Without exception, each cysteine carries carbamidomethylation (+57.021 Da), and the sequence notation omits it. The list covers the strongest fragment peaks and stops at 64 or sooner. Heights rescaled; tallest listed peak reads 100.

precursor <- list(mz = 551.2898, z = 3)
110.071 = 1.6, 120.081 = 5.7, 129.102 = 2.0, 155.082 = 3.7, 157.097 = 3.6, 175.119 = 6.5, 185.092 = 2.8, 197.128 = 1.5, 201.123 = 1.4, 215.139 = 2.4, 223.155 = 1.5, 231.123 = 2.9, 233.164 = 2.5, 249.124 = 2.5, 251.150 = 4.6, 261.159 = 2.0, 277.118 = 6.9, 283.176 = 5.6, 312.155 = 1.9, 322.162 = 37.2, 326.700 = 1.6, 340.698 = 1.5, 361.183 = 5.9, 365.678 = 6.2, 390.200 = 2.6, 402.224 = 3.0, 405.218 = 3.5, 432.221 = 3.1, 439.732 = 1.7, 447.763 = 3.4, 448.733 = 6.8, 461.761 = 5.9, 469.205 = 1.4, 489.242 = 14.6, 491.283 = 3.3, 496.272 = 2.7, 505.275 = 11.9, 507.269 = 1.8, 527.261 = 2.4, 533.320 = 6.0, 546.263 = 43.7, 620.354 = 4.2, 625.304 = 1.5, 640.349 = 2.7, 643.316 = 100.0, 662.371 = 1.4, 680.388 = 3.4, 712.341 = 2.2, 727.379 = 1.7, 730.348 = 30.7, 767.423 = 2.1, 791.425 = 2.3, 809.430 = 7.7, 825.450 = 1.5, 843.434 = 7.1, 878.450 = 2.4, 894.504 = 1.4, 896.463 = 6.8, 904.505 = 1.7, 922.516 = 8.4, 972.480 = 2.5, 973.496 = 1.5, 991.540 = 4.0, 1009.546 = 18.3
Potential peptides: {"PGKHLFEISPGGAGER": 0.99}
Matched intensity: 88%
Precursor neutral mass: 1650.848 Da
Residues the ladder does not order: P1-G2, H4-L5, G14-E15
Assigned peaks:
110.071 = 1.6 "immonium H", 120.081 = 5.7 "immonium F", 129.102 = 2.0 "unknown", 155.082 = 3.7 "b2", 157.097 = 3.6 "int SP-CO", 175.119 = 6.5 "y1", 185.092 = 2.8 "int SP", 197.128 = 1.5 "unknown", 201.123 = 1.4 "int IS", 215.139 = 2.4 "unknown", 223.155 = 1.5 "int HL-CO", 231.123 = 2.9 "unknown", 233.164 = 2.5 "int LF-CO", 249.124 = 2.5 "int FE-CO", 251.150 = 4.6 "int HL", 261.159 = 2.0 "int LF", 277.118 = 6.9 "int FE", 283.176 = 5.6 "b3", 312.155 = 1.9 "unknown", 322.162 = 37.2 "y7²⁺", 326.700 = 1.6 "unknown", 340.698 = 1.5 "b6²⁺", 361.183 = 5.9 "y3", 365.678 = 6.2 "y8²⁺", 390.200 = 2.6 "int LFE", 402.224 = 3.0 "b4-H2O", 405.218 = 3.5 "b7²⁺", 432.221 = 3.1 "y4", 439.732 = 1.7 "unknown", 447.763 = 3.4 "unknown", 448.733 = 6.8 "unknown", 461.761 = 5.9 "b8²⁺", 469.205 = 1.4 "int PGGAGE", 489.242 = 14.6 "y5", 491.283 = 3.3 "unknown", 496.272 = 2.7 "b9-H2O²⁺", 505.275 = 11.9 "b9²⁺", 507.269 = 1.8 "unknown", 527.261 = 2.4 "int HLFE", 533.320 = 6.0 "b5", 546.263 = 43.7 "y6", 620.354 = 4.2 "unknown", 625.304 = 1.5 "y7-H2O", 640.349 = 2.7 "unknown", 643.316 = 100.0 "y7", 662.371 = 1.4 "b6-H2O", 680.388 = 3.4 "b6", 712.341 = 2.2 "y8-H2O", 727.379 = 1.7 "unknown", 730.348 = 30.7 "y8", 767.423 = 2.1 "unknown", 791.425 = 2.3 "b7-H2O", 809.430 = 7.7 "b7", 825.450 = 1.5 "unknown", 843.434 = 7.1 "y9", 878.450 = 2.4 "unknown", 894.504 = 1.4 "unknown", 896.463 = 6.8 "unknown", 904.505 = 1.7 "b8-H2O", 922.516 = 8.4 "b8", 972.480 = 2.5 "y10", 973.496 = 1.5 "unknown", 991.540 = 4.0 "b9-H2O", 1009.546 = 18.3 "b9"

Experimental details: Source species: Homo sapiens. Which fragmentation method? HCD.